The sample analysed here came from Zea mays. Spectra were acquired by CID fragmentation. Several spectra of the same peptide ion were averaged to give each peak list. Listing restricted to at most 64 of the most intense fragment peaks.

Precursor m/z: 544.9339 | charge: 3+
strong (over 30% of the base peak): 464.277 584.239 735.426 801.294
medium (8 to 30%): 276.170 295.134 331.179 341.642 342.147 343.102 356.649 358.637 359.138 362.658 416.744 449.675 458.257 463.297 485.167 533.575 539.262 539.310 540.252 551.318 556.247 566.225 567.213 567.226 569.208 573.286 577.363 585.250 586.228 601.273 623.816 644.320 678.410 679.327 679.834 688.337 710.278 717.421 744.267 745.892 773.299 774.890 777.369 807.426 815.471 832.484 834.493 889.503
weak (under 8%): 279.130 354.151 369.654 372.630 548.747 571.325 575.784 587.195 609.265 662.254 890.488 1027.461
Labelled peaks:
y_4 464.277
y_5 +I 577.363
y_6 +T 678.410
y_7 +G 735.426
y_8 +P 832.484
y_8^2+ 416.744
y_9 +G 889.503
b_4 485.167
b_5 +V 584.239
b_6 +C[+57.0215] 744.267
b_6^2+ 372.630
b_7 +G 801.294
b_8^2+ +P 449.675
b_11^2+ +GTI 585.250
y_2-18 276.170
y_7-18 717.421
y_8-17 815.471
b_5-18 566.225
a_3 342.147
a_5 556.247
a_7 773.299
p-17^3+ 539.262
int(PGTIGI) 539.310
Best match: MTHDVC[+57.0215]GPGTIGIFK - 99%
Elemental formula: C71H113N19O21S2 | Explained intensity: 54% | Bonds covered: 8 of 14 | Stretches of unproven order: M1-D4, G12-K15